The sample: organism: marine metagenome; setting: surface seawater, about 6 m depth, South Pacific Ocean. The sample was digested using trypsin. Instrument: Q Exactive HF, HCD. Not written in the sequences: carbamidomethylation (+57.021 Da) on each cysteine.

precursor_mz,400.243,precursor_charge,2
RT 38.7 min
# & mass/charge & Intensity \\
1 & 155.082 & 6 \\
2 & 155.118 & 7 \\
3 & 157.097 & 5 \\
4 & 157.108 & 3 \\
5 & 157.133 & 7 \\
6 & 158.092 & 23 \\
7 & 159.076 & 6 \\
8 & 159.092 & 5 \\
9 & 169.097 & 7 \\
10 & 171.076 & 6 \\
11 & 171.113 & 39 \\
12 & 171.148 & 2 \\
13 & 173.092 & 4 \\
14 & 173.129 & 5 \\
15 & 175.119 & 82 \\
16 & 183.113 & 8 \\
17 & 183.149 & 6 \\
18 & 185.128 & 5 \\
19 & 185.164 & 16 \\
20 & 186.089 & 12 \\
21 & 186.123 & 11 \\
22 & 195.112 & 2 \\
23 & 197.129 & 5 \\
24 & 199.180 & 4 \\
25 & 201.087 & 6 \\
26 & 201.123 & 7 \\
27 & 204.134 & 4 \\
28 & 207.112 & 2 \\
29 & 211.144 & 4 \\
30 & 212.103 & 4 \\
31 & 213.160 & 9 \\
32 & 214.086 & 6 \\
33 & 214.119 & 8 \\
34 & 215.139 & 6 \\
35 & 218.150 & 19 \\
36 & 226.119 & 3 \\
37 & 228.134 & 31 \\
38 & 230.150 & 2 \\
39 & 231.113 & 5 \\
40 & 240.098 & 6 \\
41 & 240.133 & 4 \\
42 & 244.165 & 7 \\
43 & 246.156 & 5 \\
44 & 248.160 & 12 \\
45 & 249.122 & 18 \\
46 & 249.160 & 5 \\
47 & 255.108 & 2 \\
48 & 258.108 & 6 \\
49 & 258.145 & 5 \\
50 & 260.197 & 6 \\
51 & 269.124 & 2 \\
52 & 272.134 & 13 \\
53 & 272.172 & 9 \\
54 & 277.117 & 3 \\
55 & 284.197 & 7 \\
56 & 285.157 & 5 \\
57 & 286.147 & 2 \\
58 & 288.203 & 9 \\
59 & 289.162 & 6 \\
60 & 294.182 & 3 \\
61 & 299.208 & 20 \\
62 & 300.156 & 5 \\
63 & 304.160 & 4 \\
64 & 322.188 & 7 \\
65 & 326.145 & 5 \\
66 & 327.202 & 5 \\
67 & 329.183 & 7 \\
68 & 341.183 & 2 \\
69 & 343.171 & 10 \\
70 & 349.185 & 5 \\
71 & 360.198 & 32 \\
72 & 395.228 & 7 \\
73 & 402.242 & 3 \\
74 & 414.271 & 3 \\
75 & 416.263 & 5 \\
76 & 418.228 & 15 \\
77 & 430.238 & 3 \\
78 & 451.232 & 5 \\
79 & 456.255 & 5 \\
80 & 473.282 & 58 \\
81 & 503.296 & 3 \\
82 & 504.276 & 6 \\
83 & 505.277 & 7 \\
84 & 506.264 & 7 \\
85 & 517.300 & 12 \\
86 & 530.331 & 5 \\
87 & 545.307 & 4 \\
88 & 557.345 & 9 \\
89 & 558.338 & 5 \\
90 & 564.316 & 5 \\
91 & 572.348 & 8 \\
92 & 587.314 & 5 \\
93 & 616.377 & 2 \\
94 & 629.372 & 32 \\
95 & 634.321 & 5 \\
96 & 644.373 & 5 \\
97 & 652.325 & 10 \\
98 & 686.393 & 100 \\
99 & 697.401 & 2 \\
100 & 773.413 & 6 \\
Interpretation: LGGVIANR, probability 99%
Modified residues: none
Elemental formula: C34H62N12O10
Monoisotopic mass: 798.4712 Da
Intensity explained: 54%
Order not shown by the fragments: none
Annotated peaks: 157.097: int(GV), 157.108: y1-H2O, 157.133: int(IA-CO), 158.092: y1-NH3, 171.113: b2, 175.119: y1, 185.128: int(IA), 185.164: int(VI-CO), 213.160: int(VI), 214.119: int(GGV), 228.134: b3, 272.134: y2-NH3, 284.197: int(VIA), 289.162: y2, 299.208: a4, 327.202: b4, 343.171: y3-NH3, 360.198: y3, 456.255: y4-NH3, 473.282: y4, 572.348: y5, 629.372: y6, 686.393: y7